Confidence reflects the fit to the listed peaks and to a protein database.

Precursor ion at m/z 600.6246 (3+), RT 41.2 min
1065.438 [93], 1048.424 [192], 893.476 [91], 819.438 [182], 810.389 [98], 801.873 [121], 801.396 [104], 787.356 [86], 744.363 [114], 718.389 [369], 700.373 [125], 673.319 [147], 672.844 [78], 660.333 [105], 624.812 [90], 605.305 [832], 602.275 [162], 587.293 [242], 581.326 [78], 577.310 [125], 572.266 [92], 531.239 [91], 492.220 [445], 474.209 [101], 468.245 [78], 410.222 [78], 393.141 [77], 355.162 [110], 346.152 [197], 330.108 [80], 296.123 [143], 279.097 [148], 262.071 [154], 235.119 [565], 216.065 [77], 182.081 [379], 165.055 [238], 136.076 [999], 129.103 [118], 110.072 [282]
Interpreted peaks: 182.08 = y1 +Y, 296.12 = y2 +N, 235.12 = b2 +HP, 492.22 = b4 +EQ, 605.31 = b5 +L, 718.39 = b6 +I, 819.44 = b7 +T, 410.22 = b7++, 624.81 = b11++, 660.33 = b12++ +A, 279.10 = y2-NH3, 393.14 = y3-NH3, 346.15 = b3-H2O, 474.21 = b4-H2O, 587.29 = b5-H2O, 700.37 = b6-H2O, 744.36 = b14-NH3++, 577.31 = a5, 355.16 = int PEQ, 468.25 = int PEQL, 581.33 = int PEQLI, 110.07 = H immonium, 136.08 = Y immonium
ID: HPEQLITGKEDAANNY [secure]
Mods: none | Formula: C77H118N22O28 | Theoretical neutral mass: 1798.8486 Da | Precursor error: +1.9 ppm | Backbone bonds with an ion: 9 of 15 | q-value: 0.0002 | Observed mass: 1798.852 Da | Order not shown by the fragments: H1-P2, E3-Q4, G8-D11, A13-N14

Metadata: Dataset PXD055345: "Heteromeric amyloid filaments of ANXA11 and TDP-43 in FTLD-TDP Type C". The sample is from Homo sapiens. Recorded for this sample: material: prefrontal cortex, sarkosyl-insoluble filament extract; clinical group: FTLD-TDP type C; extract: sarkosyl-insoluble, chymotrypsin digest; fraction: 1. Proteins were subjected to digestion with chymotrypsin. Note that the data were acquired on Q Exactive Plus with HCD fragmentation.